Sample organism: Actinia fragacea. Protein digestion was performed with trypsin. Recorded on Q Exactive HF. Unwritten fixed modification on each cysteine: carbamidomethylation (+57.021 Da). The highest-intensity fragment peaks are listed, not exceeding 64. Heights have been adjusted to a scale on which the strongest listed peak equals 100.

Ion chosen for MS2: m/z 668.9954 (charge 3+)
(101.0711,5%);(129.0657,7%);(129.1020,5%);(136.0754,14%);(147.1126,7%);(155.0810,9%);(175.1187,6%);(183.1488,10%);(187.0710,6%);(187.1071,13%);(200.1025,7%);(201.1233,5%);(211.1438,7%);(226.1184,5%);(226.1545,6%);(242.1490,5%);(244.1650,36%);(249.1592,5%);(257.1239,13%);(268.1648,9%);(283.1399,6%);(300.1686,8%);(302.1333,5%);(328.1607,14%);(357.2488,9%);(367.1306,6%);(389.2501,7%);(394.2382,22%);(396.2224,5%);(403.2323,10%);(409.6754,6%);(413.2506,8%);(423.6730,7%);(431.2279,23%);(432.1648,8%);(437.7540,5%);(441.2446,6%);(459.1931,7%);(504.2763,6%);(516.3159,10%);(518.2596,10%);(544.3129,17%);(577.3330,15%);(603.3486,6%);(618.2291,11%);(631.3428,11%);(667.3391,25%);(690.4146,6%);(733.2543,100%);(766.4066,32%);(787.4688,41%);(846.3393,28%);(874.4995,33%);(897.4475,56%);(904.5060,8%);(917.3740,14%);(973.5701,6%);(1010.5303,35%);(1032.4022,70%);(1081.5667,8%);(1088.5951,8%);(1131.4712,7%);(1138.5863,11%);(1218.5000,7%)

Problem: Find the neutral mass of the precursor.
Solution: A neutral mass of 2003.964 Da follows from (m/z − 1.00728) × 3.

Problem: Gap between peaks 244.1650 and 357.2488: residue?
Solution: Gap of 113.0838 observed, consistent with residue mass 113.0841 for leucine or isoleucine (L/I).

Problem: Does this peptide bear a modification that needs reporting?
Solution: No.

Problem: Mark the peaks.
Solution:
y1 147.1126
y2 244.1650
y3 357.2488
y5 577.3330
y6 690.4146
y7 787.4688
y7++ 394.2382
y8 874.4995
y8++ 437.7540
y9 973.5701
y10 1088.5951
b3 432.1648
b5 618.2291
b6 733.2543
b6++ 367.1306
b7 846.3393
b7++ 423.6730
b8 917.3740
b8++ 459.1931
b9 1032.4022
b10 1131.4712
b11 1218.5000
y1-H2O 129.1020
y2-H2O 226.1545
internal PI-CO 183.1488
internal GE 187.0710
internal VS 187.1071
internal PI 211.1438
internal PIG 268.1648
internal DVS 302.1333
internal PIGY 431.2279
internal PIGYI 544.3129
Y immonium 136.0754

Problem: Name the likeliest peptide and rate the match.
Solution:
- RCDGEDLADVSPIGYIPK	0.99

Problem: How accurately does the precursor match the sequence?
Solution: The expected m/z is 668.9947, making the error +1.1 ppm.

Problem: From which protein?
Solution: phosphoenolpyruvate carboxykinase (GTP) (LOC116303070, A0A6P8IMW7, Actinia tenebrosa), residues 564 to 581.

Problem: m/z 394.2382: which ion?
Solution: That peak, m/z 394.2382, is y7++: the last 7 residues (PIGYIPK), charge 2+.

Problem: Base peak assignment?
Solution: m/z: 733.2543 | Ion: b6 | Description: the first 6 residues (RCDGED), charge 1+